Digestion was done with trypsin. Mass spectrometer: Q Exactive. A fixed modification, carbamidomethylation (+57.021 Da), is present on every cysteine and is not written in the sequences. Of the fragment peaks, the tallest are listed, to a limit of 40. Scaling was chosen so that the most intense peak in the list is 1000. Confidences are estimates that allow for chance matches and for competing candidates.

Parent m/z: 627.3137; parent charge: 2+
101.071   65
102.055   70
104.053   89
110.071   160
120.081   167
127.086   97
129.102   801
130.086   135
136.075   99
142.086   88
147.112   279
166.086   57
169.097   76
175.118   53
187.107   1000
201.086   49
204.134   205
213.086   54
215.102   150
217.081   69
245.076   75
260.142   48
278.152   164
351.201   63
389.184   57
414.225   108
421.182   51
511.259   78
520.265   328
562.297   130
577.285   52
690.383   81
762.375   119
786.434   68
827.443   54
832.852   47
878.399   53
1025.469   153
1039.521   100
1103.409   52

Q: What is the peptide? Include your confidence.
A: DVPDHAVLEMK
Posterior probability: 99%
Lower-ranked matches: none

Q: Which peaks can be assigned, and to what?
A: 102.055 = imm E | 104.053 = imm M | 110.071 = imm H | 129.102 = y1-H2O | 130.086 = y1-NH3 | 147.112 = y1 | 187.107 = a2 | 213.086 = int(PD) | 215.102 = b2 | 260.142 = y2-H2O | 278.152 = y2 | 389.184 = y3-H2O | 414.225 = y7²⁺ | 421.182 = int(PDHA) | 511.259 = y9-H2O²⁺ | 520.265 = y9²⁺ | 690.383 = y6 | 827.443 = y7 | 1039.521 = y9